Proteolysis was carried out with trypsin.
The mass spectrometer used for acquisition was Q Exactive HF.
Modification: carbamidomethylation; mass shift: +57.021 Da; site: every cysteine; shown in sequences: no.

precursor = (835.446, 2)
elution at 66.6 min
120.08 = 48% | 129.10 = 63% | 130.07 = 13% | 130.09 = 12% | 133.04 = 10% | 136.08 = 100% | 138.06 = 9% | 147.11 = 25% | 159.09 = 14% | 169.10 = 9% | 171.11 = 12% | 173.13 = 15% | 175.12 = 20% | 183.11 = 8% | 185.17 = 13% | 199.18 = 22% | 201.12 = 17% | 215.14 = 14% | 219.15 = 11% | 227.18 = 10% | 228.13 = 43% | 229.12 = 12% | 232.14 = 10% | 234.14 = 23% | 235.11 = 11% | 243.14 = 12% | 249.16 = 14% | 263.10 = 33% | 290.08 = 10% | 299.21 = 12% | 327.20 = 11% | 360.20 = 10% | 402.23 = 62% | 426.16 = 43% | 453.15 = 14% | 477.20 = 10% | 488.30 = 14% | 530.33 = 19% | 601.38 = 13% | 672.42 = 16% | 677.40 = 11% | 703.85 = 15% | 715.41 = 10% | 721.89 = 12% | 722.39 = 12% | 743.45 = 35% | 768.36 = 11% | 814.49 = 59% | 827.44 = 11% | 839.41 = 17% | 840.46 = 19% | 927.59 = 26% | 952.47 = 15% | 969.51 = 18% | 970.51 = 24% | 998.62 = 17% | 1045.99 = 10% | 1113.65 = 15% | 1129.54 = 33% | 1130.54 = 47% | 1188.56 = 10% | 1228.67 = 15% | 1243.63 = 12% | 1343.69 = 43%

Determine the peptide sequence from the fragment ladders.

The precursor ion (m/z 835.446, charge 2+) has a neutral mass of 1668.877 Da.

y ladder from the C-terminus, baseline water + proton = 19.018:
y1 175.12: +156.10 = R
y2 232.14: +57.02 = G
y3 360.20: +128.06 = Q
y4 488.30: +128.10 = K
y5 601.38: +113.08 = L/I
y6 672.42: +71.04 = A
y7 743.45: +71.03 = A
y8 814.49: +71.04 = A
y9 927.59: +113.10 = L/I
y10 998.62: +71.03 = A
y11 1113.65: +115.03 = D
y12 1228.67: +115.02 = D
y13 1343.69: +115.02 = D
From the final y ion to the full peptide (MH+): 326.19 = a stretch that the mass alone does not identify

b ions read from the N-terminal end; the starting point is a proton (1.007):
b ion 228.13: +227.12 = a gap that could be A + R, or L/I + N, or Q + V
b ion 327.20: +99.07 = V

The steps fix <227.12>VDDDALAAALKQGR, where a mass stands for residues that they leave open. I and L are not distinguished.

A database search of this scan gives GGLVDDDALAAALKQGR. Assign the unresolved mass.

GGL weighs 227.127, for the gap of 227.12.
Peptide mass: 1668.879 Da (calculated).

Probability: 99%
Fragment ions:
175.12: y1
228.13: b3
232.14: y2
299.21: a4
327.20: b4
360.20: y3
488.30: y4
601.38: y5
672.42: y6
721.89: y14++
722.39: y14++ M+1
743.45: y7
814.49: y8
927.59: y9
998.62: y10
1113.65: y11
1228.67: y12
1343.69: y13
Probably co-isolated: FDYLCEYFKPASK/2 at m/z 834.40, with y1 147.11, y2 234.14, b2 263.10, y4 402.23, y5 530.33, y6 677.40, y8 969.51, y9 1129.54